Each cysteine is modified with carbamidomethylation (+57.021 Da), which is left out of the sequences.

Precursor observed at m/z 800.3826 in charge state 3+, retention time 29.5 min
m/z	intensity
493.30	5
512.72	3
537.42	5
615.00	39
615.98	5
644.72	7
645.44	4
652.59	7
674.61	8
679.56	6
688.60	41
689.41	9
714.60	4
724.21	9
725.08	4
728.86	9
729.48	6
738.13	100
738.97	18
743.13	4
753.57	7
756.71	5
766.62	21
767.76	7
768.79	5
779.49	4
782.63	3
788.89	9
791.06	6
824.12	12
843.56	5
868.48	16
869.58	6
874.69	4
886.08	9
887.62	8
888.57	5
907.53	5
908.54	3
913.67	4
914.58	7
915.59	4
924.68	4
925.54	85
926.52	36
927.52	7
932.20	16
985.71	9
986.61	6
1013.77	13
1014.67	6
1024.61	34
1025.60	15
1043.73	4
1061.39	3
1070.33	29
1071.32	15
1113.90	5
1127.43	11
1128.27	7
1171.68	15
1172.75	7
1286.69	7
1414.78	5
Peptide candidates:
1. GEKAKEAEAAGADFVGDTDYINK - confident, 99%
Mods: none
Molecular formula: C103H159N27O39
Cleavages seen: 14 of 22
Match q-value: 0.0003
Taxon: Bacillus subtilis
Order not fixed by the main ion series: G1-A7, E8-A9, G11-A12
Labelled peaks: 537.42 y4, 753.57 y6, 868.48 y7, 925.54 y8, 1024.61 y9, 1171.68 y10, 1286.69 y11, 1414.78 y13, 714.60 b7, 914.58 b9, 985.71 b10, 493.30 b10^2, 615.00 b13^2, 688.60 b14^2, 738.13 b15^2, 766.62 b16^2, 824.12 b17^2, 874.69 b18^2, 932.20 b19^2, 1013.77 b20^2, 1070.33 b21^2, 1127.43 b22^2, 907.53 y8-H2O, 728.86 b15-H2O^2, 869.58 y7+i, 915.59 b9+i, 926.52 y8+i, 986.61 b10+i, 1025.60 y9+i, 1172.75 y10+i

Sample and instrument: Source species: Bacillus subtilis subsp. subtilis str. 168. The sample: strain: 168 trp+; material: cells (intracellular proteins); extract: Arg-C digest; method: LTQ Orbitrap Elite, CID. Note that fragmentation was by CID. MS2 resolution: low (0.5 m/z tolerance).